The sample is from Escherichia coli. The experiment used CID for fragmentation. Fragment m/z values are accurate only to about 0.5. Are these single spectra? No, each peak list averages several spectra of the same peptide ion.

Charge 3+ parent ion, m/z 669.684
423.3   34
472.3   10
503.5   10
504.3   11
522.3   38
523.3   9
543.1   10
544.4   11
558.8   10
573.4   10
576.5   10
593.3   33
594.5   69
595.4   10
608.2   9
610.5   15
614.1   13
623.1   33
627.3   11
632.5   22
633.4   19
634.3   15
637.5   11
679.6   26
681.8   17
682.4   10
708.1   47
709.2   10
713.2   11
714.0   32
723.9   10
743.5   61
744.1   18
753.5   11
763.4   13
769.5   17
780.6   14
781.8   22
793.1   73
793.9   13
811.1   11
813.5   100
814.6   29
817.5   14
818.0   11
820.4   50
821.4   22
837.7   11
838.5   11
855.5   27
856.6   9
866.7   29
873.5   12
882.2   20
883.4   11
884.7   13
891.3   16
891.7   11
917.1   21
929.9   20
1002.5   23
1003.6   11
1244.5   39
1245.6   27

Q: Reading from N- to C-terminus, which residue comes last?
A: R, that is, arginine.

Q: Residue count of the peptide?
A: Length: 18 residues.

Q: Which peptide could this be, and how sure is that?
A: LLEEC(+57.02)PLFNAGIGAVFTR
Confidence: 0.99

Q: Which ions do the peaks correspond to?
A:
423.3: y3
522.3: y4
593.3: y5
763.4: y7
820.4: y8
503.5: y10^2+
681.8: y13^2+
855.5: b7
1002.5: b8
558.8: b9^2+
594.5: b10^2+
1244.5: b11
623.1: b11^2+
679.6: b12^2+
708.1: b13^2+
743.5: b14^2+
793.1: b15^2+
866.7: b16^2+
917.1: b17^2+
504.3: y4-H2O
627.3: b5-H2O
891.3: y16^2+ or y9
523.3: y4 isotope
821.4: y8 isotope
856.6: b7 isotope
1003.6: b8 isotope
1245.6: b11 isotope

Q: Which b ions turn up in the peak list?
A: b7, b8, b9, b10, b11, b12, b13, b14, b15, b16 and b17.

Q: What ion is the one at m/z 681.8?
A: m/z 681.8 is labelled y13^2+, which refers to the last 13 residues (PLFNAGIGAVFTR), charge 2+.

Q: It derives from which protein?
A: Isoaspartyl peptidase (iaaA, P37595), residues 59 to 76.